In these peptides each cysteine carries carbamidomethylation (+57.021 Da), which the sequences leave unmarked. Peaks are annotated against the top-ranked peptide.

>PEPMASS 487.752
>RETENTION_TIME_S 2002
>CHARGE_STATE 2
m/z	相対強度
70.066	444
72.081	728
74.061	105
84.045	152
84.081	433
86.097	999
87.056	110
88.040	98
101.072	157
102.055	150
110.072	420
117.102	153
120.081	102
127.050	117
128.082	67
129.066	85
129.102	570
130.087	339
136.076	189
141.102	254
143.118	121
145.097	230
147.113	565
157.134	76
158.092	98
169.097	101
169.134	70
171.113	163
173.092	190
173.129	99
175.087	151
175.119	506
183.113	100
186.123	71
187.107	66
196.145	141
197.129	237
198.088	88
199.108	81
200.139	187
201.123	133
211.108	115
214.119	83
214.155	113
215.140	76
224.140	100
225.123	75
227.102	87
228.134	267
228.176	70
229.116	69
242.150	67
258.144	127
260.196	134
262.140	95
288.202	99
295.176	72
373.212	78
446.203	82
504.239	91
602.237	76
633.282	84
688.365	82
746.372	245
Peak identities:
  70.066 P immonium
  74.061 T immonium
  84.045 Q-NH3 immonium
  84.081 K-NH3 immonium
  86.097 L/I immonium
  88.040 D immonium
  101.072 a1+
  129.102 y1-H2O+
  130.087 y1-NH3+
  147.113 y1+
  214.155 a2+
  224.140 b2-H2O+
  225.123 b2-NH3+
  242.150 b2+
  262.140 y2+
  295.176 b3-H2O+
  446.203 y3-H2O+
Interpretation: QLAPTW(ox)DK
Confidence: 0.35
Close rivals: QLAP(ox)TWDK (prob. 0.05)
Neutral mass: 973.489 Da

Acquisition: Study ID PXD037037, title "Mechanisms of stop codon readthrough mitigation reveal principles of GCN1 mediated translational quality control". Species listed for the study: Caenorhabditis elegans and Homo sapiens. The proteins underwent trypsin digestion. MS2 spectra: HCD, acquired on Q Exactive HF.